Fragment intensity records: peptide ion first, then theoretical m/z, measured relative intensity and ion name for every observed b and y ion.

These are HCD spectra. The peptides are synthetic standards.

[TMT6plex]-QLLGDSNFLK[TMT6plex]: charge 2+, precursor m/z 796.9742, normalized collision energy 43
358.229	999	b1
376.276	360	y1
471.313	320	b2
489.360	110	y2
584.397	100	b3
636.428	50	y3
641.418	30	b4
750.471	20	y4
756.445	110	b5
837.503	60	y5
843.477	30	b6
957.520	60	b7
1009.552	30	y7
1104.589	20	b8
1122.636	10	y8
1235.720	10	y9

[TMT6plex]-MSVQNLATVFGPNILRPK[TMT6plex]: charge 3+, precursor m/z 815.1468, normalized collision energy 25
315.218	128	y3++
361.211	512	b1
376.276	909	y1
448.243	192	b2
473.328	922	y2
533.850	653	y7++
547.311	410	b3
562.361	692	y8++
635.895	717	y9++
675.370	410	b4
685.430	500	y10++
735.953	781	y11++
771.472	756	y12++
789.413	743	b5
828.014	359	y13++
885.035	384	y14++
902.497	512	b6
949.065	794	y15++
973.534	243	b7
986.056	999	b16++
998.599	192	y16++
1034.582	333	b17++
1042.115	948	y17++
1066.693	704	y7
1074.582	397	b8
1123.715	935	y8
1173.650	320	b9
1270.783	973	y9
1320.718	333	b10
1369.852	218	y10
1470.899	218	y11

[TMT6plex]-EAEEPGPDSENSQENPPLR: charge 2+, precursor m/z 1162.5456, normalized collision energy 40
175.119	210	y1
288.203	20	y2
359.213	669	b1
385.256	80	y3
430.250	480	b2
482.309	749	y4
559.292	999	b3
596.352	370	y5
688.335	789	b4
725.394	70	y6
785.388	90	b5
818.882	20	y15++
842.409	130	b6
853.453	60	y7
940.485	120	y8
1054.528	320	y9
1141.521	30	b9
1183.570	60	y10
1270.602	679	y11
1384.607	40	b11
1385.629	60	y12
1471.639	20	b12
1482.682	100	y13
1539.703	110	y14
1599.697	10	b13
1636.756	529	y15
1728.740	10	b14
1765.799	40	y16
1842.783	20	b15
1894.841	30	y17
1965.878	50	y18

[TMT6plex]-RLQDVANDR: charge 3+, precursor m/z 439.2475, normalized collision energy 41
175.119	739	y1
193.639	90	b1++
250.181	40	b2++
290.146	90	y2
314.211	70	b3++
371.724	999	b4++
386.271	50	b1
404.189	190	y3
421.258	130	b5++
456.777	80	b6++
475.226	519	y4
499.355	240	b2
513.798	70	b7++
571.312	50	b8++
574.294	320	y5
689.321	150	y6
742.441	130	b4
817.380	40	y7
930.464	70	y8

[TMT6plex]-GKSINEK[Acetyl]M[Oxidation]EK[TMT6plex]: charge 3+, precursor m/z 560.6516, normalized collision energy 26
308.205	20	b4++
326.681	220	y3++
365.226	20	b5++
376.276	939	y1
411.733	639	y4++
415.287	170	b2
429.748	50	b6++
476.255	160	y5++
502.319	260	b3
505.318	819	y2
514.801	390	b7++
533.276	360	y6++
615.403	509	b4
652.354	999	y3
652.840	70	b9++
729.446	290	b5
822.459	220	y4
858.488	270	b6
951.502	80	y5
1028.594	70	b7
1065.545	80	y6

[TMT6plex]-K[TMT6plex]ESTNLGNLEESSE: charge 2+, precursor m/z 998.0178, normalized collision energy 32
148.060	60	y1
235.092	120	y2
322.124	50	y3
451.167	30	y4
580.210	20	y5
587.428	110	b1
594.853	250	b7++
651.875	999	b8++
693.294	10	y6
708.417	410	b9++
716.471	80	b2
772.938	549	b10++
803.503	40	b3
837.459	350	b11++
880.975	110	b12++
904.550	40	b4
924.491	20	b13++
1018.593	160	b5
1131.677	80	b6
1188.699	60	b7
1302.742	90	b8
1415.826	30	b9
1544.868	20	b10

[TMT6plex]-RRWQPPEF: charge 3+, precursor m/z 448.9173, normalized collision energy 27
166.086	470	y1
271.690	30	b2++
364.730	30	b3++
392.182	40	y3
428.759	210	b4++
477.285	50	b5++
489.234	130	y4
525.812	40	b6++
590.333	999	b7++

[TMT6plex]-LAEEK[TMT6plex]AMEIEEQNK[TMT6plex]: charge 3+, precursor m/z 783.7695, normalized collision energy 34
309.692	10	y3++
343.254	460	b1
376.276	390	y1
414.291	220	b2
490.319	390	y2
515.321	300	b5++
543.334	240	b3
550.839	360	b6++
616.360	450	b7++
618.377	320	y3
672.377	180	b4
680.881	999	b8++
737.423	320	b9++
747.420	330	y4
801.944	440	b10++
839.466	140	y10++
866.466	270	b11++
876.462	320	y5
903.987	110	y11++
930.495	170	b12++
968.509	70	y12++
987.516	90	b13++
989.547	190	y6
1004.027	240	y13++
1029.635	30	b5
1118.589	100	y7
1231.712	20	b7
1249.630	70	y8
1320.667	50	y9
1360.755	40	b8
1473.839	20	b9

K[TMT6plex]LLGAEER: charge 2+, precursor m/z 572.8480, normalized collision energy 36
175.119	999	y1
304.162	899	y2
321.231	50	b4++
356.750	40	b5++
421.271	30	b6++
433.204	20	y3
471.349	320	b2
504.241	20	y4
561.263	70	y5
584.433	250	b3
641.455	190	b4
674.347	110	y6
712.492	300	b5
787.431	30	y7
841.534	629	b6
970.577	330	b7

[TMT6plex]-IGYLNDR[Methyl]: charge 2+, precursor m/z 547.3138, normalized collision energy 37
189.135	999	y1
304.162	40	y2
343.254	190	b1
400.276	150	b2
418.204	20	y3
531.289	40	y4
563.339	310	b3
676.423	110	b4
694.352	20	y5
751.373	210	y6
790.466	70	b5
905.493	160	b6

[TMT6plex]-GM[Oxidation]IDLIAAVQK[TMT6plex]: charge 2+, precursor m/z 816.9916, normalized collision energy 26
287.192	77	b1
376.276	538	y1
434.227	154	b2
504.334	692	y2
547.311	230	b3
603.403	384	y3
662.338	922	b4
674.440	461	y4
745.477	922	y5
775.422	384	b5
858.561	461	y6
888.506	538	b6
959.543	307	b7
971.645	999	y7
1030.580	307	b8
1086.672	307	y8
1129.649	384	b9
1199.756	154	y9
1257.707	230	b10

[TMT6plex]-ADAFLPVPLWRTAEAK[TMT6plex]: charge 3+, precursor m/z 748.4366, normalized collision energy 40
301.207	113	b1
376.276	142	y1
416.234	517	b2
447.313	191	y2
452.774	14	y6++
487.271	333	b3
545.814	21	y7++
576.355	85	y3
602.356	7	y8++
634.340	708	b4
647.393	120	y4
650.882	135	y9++
700.417	14	y10++
747.424	659	b5
748.435	999	b11++
748.943	262	y11++
805.485	78	y12++
834.477	7	b13++
844.477	99	b6
879.019	42	y13++
898.998	42	b14++
904.541	21	y6
914.538	149	y14++
934.517	21	b15++
943.545	248	b7
972.051	57	y15++
1090.621	21	y7
1153.682	35	b9
1203.705	14	y8
1300.757	149	y9
1339.761	113	b10
1399.826	28	y10
1495.862	7	b11
1496.879	198	y11
1609.963	21	y12

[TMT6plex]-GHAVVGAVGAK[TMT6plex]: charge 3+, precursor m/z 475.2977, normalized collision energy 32
212.629	70	b2++
248.147	320	b3++
297.682	380	b4++
302.205	20	y4++
347.216	140	b5++
375.727	799	b6++
376.276	190	y1
411.245	240	b7++
424.251	130	b2
447.313	170	y2
460.779	20	b8++
489.290	20	b9++
495.288	340	b3
504.334	999	y3
594.356	240	b4
603.403	240	y4
674.440	70	y5
693.424	50	b5
731.461	240	y6
750.446	70	b6
821.483	120	b7
830.530	60	y7

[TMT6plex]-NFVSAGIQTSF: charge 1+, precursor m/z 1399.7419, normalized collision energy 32
253.118	10	y2
344.213	240	b1
482.225	10	y4
491.282	629	b2
590.350	709	b3
677.382	589	b4
748.419	410	b5
805.441	999	b6
810.399	10	y8
918.525	549	b7
1046.583	430	b8
1147.631	170	b9
1234.663	70	b10